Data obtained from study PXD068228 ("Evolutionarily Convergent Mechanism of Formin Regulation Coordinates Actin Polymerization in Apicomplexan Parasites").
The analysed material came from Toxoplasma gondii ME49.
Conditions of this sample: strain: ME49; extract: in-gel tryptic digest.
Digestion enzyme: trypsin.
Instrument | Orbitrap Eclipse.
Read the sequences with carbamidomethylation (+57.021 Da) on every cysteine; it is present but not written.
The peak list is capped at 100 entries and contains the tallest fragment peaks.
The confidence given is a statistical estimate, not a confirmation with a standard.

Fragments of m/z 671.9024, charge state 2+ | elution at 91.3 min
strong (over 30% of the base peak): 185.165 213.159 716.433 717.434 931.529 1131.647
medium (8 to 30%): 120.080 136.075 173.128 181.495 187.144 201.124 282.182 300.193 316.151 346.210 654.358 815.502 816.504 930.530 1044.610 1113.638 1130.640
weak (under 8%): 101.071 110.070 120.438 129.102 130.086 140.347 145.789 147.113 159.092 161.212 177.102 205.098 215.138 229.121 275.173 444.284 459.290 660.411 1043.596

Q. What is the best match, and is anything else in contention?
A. LVSLDVGSLIAGAK
Match confidence: 0.99

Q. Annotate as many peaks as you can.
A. 185.165 a(2)+, 716.433 y(8)+, 213.159 b(2)+, 1130.640 y(12)+, 930.530 y(10)+, 300.193 b(3)+, 815.502 y(9)+, 316.151 internal SLD, 346.210 y(4)+, 282.182 b(3)-H2O+, 201.124 y(2)-NH3+, 129.102 y(1)-H2O+, 275.173 y(3)+, 459.290 y(5)+, 147.113 y(1)+, 130.086 y(1)-NH3+, 229.121 internal LD